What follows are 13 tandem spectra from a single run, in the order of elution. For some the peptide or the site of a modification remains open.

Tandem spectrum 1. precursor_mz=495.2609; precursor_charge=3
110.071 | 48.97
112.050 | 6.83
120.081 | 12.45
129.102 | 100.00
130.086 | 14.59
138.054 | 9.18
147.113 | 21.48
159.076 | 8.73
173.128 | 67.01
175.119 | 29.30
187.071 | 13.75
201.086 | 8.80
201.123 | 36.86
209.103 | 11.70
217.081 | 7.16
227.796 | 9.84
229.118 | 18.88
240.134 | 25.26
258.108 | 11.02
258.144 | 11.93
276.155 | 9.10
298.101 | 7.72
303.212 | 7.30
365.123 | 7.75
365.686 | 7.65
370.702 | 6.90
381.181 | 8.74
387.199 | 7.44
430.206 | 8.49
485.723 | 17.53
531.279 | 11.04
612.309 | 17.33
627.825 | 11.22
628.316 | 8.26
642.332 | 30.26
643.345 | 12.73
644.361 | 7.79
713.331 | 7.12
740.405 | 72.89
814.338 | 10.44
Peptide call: VEADAEKPGPADRK via the M+1 peak, fair
Peak labels:
129.10	y1-H2O
130.09	y1-NH3
147.11	y1
201.12	a2
229.12	b2
258.11	internal ADA
303.21	y2
370.70	y7²⁺
627.83	y12²⁺
643.35	y6
740.41	y7

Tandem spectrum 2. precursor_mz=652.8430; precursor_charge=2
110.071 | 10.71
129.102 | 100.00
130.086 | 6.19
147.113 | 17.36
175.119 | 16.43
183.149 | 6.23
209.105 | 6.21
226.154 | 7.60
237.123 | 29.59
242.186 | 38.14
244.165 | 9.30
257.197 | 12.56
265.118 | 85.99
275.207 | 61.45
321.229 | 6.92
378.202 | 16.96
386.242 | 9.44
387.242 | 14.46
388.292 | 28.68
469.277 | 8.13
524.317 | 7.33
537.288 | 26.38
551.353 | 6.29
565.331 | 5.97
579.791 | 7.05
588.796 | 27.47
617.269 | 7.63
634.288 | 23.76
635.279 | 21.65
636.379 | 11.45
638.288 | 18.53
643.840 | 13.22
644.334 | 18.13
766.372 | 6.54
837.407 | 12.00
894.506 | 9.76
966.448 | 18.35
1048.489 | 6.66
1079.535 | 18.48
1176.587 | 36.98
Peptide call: KPLEAAAPGTAEK with a sodium ion in place of a proton (+21.982 Da) (unlocalised), good
Organism: Mus musculus
Peak labels:
129.10	y1-H2O
130.09	y1-NH3
147.11	y1
226.15	b2
321.23	b3-H2O
579.79	b12²⁺
588.80	y12²⁺
643.84	prec-H2O²⁺
644.33	prec-NH3²⁺
766.37	y8
837.41	y9
966.45	y10
1079.54	y11
1176.59	y12

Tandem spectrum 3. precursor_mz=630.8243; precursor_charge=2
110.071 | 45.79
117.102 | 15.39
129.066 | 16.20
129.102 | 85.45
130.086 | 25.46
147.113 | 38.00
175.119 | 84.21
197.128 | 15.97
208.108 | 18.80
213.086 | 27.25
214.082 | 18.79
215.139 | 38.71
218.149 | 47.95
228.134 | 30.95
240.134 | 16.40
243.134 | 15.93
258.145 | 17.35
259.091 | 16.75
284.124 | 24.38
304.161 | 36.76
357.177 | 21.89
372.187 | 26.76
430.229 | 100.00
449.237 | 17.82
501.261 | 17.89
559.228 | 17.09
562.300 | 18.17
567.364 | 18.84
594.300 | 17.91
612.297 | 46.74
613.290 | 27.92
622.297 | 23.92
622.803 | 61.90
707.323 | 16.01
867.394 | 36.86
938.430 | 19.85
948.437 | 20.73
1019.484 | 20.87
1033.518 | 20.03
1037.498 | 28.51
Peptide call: VQEVQ(deam)QVSTNK, speculative; VQEVQQ(deam)VSTNK, speculative
The fragments leave the site open.
Peak labels under the best match:
129.10	y1-H2O
130.09	y1-NH3
147.11	y1
228.13	b2
357.18	b3
449.24	y4
1033.52	y9

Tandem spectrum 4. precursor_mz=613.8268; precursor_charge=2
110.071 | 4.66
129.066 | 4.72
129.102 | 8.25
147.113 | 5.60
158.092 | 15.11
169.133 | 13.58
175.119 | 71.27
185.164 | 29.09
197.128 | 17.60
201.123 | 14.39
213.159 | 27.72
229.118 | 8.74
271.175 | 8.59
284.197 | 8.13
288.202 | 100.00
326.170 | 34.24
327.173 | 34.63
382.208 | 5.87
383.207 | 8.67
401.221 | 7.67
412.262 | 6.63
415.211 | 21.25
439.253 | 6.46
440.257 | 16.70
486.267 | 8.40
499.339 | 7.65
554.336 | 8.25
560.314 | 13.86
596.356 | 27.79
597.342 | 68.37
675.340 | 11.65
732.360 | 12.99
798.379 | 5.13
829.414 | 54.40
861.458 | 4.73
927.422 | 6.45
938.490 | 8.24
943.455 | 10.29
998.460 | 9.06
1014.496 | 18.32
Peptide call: VLANPGN(deam)SQVAR, firm
PTMs: deamidation on N7
Molecular formula: C51H87N17O18
Monoisotopic mass: 1225.6415 Da
Precursor mass error: -2.0 ppm
Organism: Mus musculus
Peak labels:
158.09	y1-NH3
175.12	y1
185.16	a2
213.16	b2
284.20	b3
415.21	y8²⁺
560.31	y5
675.34	y6
732.36	y7
829.41	y8
943.46	y9
1014.50	y10

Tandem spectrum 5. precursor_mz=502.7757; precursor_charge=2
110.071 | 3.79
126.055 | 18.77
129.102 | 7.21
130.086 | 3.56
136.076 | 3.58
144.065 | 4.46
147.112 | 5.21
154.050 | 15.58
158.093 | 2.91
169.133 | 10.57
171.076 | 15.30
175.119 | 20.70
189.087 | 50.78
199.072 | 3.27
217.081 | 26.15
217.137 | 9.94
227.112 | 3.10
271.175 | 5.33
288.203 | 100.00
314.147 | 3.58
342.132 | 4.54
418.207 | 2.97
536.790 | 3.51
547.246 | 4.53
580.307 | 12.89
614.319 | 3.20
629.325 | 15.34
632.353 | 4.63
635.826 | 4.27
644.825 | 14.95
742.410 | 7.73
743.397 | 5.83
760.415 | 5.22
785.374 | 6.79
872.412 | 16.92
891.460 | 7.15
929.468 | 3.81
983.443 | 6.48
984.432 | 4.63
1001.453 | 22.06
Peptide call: IMQDKLEK, good
PTMs: none
Molecular formula: C43H77N11O14S
Monoisotopic mass: 1003.5372 Da
Precursor mass error: -0.4 ppm
Peak labels:
129.10	y1-H2O
130.09	y1-NH3
147.11	y1
217.14	a2
632.35	y5
742.41	y6-H2O
743.40	y6-NH3
760.42	y6
891.46	y7

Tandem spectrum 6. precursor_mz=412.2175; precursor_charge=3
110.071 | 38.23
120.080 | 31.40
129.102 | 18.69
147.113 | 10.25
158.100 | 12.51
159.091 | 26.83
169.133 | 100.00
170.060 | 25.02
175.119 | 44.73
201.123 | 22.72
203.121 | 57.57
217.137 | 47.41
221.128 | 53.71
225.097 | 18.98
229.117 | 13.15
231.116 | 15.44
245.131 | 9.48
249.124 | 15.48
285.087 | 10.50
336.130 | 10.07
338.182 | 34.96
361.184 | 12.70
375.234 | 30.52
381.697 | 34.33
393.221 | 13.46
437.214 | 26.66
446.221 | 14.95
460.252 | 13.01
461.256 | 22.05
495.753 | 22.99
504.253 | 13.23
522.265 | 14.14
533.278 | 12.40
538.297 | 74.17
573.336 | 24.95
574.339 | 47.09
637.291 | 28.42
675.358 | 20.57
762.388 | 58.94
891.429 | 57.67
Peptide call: LMVESHYSLR, good
PTMs: none
Molecular formula: C54H87N15O16S
Monoisotopic mass: 1233.6176 Da
Precursor mass error: +10.6 ppm
Organism: Mus musculus
Peak labels:
110.07	imm(H)
175.12	y1
201.12	internal SL
203.12	internal MV-CO
217.14	a2
225.10	internal SH
229.12	internal VE
231.12	internal MV
245.13	b2
338.18	y5²⁺
375.23	y3
381.70	y6²⁺
437.21	y7-H2O²⁺
446.22	y7²⁺
495.75	y8²⁺
538.30	y4
675.36	y5
762.39	y6
891.43	y7

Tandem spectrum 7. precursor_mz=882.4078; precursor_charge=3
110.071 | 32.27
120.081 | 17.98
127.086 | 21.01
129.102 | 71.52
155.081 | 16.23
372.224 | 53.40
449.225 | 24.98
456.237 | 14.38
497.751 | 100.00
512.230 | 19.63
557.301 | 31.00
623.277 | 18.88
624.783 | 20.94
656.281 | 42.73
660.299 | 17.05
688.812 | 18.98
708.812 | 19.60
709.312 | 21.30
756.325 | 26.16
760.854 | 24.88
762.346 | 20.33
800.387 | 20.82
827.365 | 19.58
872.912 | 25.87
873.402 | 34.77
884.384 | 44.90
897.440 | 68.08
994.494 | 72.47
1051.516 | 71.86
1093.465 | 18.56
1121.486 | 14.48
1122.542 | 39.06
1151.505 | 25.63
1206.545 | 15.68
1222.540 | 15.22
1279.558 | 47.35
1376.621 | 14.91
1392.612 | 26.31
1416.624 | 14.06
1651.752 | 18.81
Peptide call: GAP(ox)GDRGEAGPP(ox)GPAGFAGPPGADGQPGAK, speculative
Peak labels:
120.08	imm(F)
127.09	internal GP-CO
129.10	y1-H2O
155.08	internal GP
372.22	y4
449.23	y10²⁺
497.75	y11²⁺
557.30	y6
624.78	b14²⁺
660.30	b15²⁺
688.81	b16²⁺
756.33	b8
762.35	b17²⁺
800.39	y9
827.37	b9
872.91	y20-NH3²⁺
884.38	b10
897.44	y10
994.49	y11
1051.52	y12
1122.54	y13
1151.51	b13
1376.62	b16
1651.75	b19

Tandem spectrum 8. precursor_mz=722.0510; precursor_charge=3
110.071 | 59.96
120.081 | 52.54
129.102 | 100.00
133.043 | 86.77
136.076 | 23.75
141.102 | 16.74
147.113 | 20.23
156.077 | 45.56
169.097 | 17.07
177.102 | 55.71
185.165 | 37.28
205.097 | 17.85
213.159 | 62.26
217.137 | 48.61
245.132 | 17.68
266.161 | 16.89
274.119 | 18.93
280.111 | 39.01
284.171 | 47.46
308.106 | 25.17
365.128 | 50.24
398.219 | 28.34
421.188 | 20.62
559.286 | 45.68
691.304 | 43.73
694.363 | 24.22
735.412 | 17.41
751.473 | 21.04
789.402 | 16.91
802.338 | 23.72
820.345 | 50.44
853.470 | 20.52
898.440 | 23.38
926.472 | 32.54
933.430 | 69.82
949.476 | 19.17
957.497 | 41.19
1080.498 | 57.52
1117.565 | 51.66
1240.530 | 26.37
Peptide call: IFHVTDNAVIKPGTPLYAAH, tentative; M(ox)LKPTARSSEKQALMSELK, speculative
More than one sequence is compatible with the scan.
Peak labels under the best match:
110.07	imm(H)
120.08	imm(F)
136.08	imm(Y)
156.08	y1
398.22	b3
898.44	b8
926.47	y9

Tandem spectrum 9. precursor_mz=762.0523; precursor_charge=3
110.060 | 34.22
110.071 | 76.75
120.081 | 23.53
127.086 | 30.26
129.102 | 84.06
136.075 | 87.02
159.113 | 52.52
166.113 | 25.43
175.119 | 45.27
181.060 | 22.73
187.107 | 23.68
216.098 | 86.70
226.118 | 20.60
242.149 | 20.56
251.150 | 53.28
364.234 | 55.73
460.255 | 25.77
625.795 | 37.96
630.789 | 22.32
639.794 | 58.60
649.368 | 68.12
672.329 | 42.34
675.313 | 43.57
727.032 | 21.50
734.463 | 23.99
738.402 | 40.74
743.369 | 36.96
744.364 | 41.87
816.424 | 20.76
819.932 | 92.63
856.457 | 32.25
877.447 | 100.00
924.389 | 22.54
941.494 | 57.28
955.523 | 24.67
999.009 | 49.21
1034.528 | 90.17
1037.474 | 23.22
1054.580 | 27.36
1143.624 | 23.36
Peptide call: SQADKDYYQLQAVLEAERR via the M+1 peak, firm
PTMs: none
Molecular formula: C98H155N29O34
Monoisotopic mass: 2282.1291 Da
Organism: Mus musculus
Peak labels:
136.08	imm(Y)
166.11	y2²⁺
175.12	y1
216.10	b2
242.15	internal QL
738.40	y12²⁺
819.93	y13²⁺
877.45	y14²⁺
941.49	y15²⁺
999.01	y16²⁺
1034.53	y17²⁺

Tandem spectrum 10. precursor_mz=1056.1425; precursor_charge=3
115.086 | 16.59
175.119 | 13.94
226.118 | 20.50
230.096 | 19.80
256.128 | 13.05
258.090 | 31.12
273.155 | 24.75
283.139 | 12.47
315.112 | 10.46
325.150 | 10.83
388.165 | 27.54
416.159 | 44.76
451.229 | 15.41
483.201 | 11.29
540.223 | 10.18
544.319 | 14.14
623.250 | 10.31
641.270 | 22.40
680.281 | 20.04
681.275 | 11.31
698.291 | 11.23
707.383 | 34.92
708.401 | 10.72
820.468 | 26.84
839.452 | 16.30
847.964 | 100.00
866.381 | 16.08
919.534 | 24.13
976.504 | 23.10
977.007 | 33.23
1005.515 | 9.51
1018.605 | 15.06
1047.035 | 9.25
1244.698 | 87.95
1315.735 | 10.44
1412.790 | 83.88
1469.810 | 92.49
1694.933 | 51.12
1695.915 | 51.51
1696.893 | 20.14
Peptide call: no confident match

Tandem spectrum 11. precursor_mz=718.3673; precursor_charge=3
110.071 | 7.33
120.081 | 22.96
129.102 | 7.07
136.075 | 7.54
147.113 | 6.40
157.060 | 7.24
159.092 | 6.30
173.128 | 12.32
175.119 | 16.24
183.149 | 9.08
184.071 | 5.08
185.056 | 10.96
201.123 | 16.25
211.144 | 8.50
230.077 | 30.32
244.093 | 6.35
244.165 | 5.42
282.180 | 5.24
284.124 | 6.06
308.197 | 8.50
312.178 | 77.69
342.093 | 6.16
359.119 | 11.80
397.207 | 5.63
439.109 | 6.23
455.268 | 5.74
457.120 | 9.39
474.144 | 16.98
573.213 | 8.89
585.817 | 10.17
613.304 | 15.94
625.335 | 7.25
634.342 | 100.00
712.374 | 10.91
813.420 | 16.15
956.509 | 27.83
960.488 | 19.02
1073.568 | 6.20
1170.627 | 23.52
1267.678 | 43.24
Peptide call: NN(deam)EDVSIIPPLFTVSVDHR, fair; N(deam)NEDVSIIPPLFTVSVDHR, speculative
The fragments leave the site open.
Organism: Mus musculus
Peak labels under the best match:
110.07	imm(H)
120.08	imm(F)
173.13	internal SI-CO
175.12	y1
183.15	internal IP-CO
201.12	internal SI
211.14	internal IP
230.08	b2
308.20	internal IPP
312.18	y2
342.09	b3-NH3
359.12	b3
455.27	internal PPLF
457.12	b4-NH3
474.14	b4
573.21	b5
585.82	y10²⁺
613.30	y5
625.34	y11-H2O²⁺
634.34	y11²⁺
712.37	y6
813.42	y7
960.49	y8
1073.57	y9
1170.63	y10
1267.68	y11

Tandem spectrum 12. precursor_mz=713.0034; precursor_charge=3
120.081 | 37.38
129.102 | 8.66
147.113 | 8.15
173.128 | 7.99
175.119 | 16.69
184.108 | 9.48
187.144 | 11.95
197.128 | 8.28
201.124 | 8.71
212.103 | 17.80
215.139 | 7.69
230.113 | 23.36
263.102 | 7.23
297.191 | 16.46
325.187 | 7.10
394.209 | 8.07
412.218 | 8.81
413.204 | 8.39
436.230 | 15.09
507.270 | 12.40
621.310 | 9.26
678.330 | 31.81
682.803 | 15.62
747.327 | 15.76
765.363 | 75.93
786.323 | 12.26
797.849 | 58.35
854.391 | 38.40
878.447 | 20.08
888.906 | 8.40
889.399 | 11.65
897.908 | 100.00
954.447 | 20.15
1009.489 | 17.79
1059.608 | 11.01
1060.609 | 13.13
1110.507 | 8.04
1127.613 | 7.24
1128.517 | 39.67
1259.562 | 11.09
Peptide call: AGTLSITEFADMLSGNAGGFR + a sodium ion in place of a proton (+21.982 Da) (site open), good
Organism: Mus musculus
Peak labels:
120.08	imm(F)
173.13	internal LS-CO
175.12	y1
187.14	internal TL-CO
197.13	internal TL-H2O
201.12	internal LS
212.10	b3-H2O
215.14	internal TL
230.11	b3
325.19	b4-H2O
412.22	b5-H2O
436.23	y4
507.27	y5
621.31	y6
678.33	y7
747.33	y14²⁺
765.36	y8
797.85	y15²⁺
854.39	y16²⁺
878.45	y9
888.91	y17-H2O²⁺
889.40	y17-NH3²⁺
897.91	y17²⁺
954.45	y18²⁺
1009.49	y10
1110.51	b11-H2O
1128.52	b11
1259.56	b12

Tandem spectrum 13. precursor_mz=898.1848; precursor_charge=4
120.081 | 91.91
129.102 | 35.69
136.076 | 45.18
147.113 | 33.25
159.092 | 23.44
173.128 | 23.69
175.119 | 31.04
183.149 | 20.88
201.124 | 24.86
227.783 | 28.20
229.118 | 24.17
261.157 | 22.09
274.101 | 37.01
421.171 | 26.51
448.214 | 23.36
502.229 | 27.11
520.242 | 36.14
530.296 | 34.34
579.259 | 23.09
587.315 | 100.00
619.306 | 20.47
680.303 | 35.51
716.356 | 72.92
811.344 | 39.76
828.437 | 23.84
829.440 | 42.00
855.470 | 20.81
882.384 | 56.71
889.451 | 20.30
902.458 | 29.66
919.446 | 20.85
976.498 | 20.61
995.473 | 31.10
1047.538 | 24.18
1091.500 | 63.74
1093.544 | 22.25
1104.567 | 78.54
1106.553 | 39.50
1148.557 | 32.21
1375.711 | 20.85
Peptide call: LKEIYENMAPGENKC(cam)FAADIISVLAMTMSGER via the M+1 peak, good
PTMs: carbamidomethylation on C15
Molecular formula: C154H250N40O50S4
Monoisotopic mass: 3587.7132 Da
Organism: Mus musculus
Peak labels:
120.08	imm(F)
136.08	imm(Y)
175.12	y1
274.10	internal SGE
448.21	y4
520.24	internal IYEN
579.26	y5
680.30	y6
811.34	y7
882.38	y8
995.47	y9
1091.50	b19²⁺

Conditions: The sample comes from Mus musculus. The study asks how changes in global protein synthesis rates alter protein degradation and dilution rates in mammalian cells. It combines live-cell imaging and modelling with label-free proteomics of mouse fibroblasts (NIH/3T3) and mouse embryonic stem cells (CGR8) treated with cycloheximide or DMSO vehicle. The proteins underwent trypsin digestion. Setup: Orbitrap Exploris 480, HCD.